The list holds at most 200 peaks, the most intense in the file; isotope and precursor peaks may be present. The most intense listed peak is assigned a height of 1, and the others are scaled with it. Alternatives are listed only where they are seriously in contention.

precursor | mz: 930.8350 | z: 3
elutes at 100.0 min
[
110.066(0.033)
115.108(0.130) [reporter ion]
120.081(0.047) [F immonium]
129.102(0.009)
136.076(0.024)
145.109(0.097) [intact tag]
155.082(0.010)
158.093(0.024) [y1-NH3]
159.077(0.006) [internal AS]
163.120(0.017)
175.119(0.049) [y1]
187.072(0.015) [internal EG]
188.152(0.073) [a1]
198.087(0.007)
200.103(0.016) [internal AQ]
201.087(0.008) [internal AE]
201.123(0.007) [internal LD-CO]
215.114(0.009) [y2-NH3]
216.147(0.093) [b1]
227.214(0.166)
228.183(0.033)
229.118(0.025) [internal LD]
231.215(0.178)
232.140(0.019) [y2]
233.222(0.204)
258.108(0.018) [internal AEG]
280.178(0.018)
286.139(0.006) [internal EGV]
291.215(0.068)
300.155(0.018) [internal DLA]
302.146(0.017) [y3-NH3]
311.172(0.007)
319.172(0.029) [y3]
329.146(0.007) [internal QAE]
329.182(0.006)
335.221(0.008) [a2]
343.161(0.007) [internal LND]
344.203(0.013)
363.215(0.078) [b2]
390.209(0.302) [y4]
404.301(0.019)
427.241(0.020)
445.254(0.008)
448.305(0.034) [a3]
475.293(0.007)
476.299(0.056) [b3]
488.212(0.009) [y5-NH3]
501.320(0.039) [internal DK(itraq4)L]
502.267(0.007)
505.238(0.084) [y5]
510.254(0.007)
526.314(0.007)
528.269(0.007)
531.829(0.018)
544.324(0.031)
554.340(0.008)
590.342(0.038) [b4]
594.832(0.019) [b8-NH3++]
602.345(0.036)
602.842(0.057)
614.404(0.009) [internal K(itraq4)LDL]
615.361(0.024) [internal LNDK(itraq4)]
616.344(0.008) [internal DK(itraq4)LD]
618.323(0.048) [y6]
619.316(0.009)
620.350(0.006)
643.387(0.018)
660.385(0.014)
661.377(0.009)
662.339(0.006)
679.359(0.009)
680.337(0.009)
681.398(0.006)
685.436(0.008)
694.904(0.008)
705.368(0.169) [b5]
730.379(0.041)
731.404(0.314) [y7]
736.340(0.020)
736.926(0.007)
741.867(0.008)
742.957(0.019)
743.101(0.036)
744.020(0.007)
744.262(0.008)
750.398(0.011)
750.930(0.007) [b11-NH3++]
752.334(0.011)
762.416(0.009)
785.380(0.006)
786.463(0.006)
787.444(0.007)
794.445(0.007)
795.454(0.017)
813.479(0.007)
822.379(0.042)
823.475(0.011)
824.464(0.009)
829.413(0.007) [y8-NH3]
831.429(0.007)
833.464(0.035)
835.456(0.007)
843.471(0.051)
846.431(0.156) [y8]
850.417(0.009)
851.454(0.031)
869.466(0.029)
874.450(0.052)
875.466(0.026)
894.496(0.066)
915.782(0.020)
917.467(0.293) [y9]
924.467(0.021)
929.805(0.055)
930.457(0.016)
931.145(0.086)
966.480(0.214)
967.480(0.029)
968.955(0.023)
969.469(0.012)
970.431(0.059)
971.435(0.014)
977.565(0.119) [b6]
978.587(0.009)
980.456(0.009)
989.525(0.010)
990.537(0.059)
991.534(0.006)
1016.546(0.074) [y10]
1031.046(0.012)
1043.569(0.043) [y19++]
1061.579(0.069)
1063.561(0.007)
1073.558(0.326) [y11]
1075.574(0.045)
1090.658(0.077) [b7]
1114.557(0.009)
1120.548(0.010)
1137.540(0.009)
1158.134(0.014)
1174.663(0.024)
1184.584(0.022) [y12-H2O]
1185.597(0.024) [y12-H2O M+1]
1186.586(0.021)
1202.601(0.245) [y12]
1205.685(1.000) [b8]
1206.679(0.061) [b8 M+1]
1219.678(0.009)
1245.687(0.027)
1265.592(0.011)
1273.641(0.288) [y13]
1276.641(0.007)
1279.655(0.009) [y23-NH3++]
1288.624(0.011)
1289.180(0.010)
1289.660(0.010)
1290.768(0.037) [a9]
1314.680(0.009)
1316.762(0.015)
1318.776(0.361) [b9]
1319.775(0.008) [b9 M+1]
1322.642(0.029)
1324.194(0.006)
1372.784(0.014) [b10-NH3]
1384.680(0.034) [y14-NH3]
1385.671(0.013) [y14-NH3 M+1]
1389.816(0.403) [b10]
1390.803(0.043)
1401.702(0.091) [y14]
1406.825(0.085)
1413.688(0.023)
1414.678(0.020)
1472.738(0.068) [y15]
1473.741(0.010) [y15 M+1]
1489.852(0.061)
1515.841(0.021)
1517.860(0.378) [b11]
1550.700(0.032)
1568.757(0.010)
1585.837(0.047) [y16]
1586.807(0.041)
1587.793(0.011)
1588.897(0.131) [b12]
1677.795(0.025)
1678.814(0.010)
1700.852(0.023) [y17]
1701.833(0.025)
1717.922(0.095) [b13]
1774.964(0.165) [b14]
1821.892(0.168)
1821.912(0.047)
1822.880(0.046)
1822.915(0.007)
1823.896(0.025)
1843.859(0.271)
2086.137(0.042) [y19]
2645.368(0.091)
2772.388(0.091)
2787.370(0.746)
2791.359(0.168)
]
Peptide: (itraq4)-AFLNDK(itraq4)LDLAQAEGVADLIDASGR
Estimated probability: 0.99
Close rivals: none
Calculated monoisotopic mass: 2789.4803 Da
Cleavages seen: 23 of 23
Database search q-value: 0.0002
Protein match: tRNA modification GTPase MnmE (mnmE, Q5F529)
Organism: Neisseria gonorrhoeae
Order not shown by the fragments: none

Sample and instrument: Species sampled: Neisseria gonorrhoeae. The sample: material: cells; medium: GC agar; time: 20 h growth; extract: whole-cell lysate, tryptic peptides; itraq channels: reference strain ATCC 49226 (114) and three cephalosporin-resistant clinical isolates (115, 116, 117). Peptides were produced with trypsin as the protease. Instrument = Q Exactive.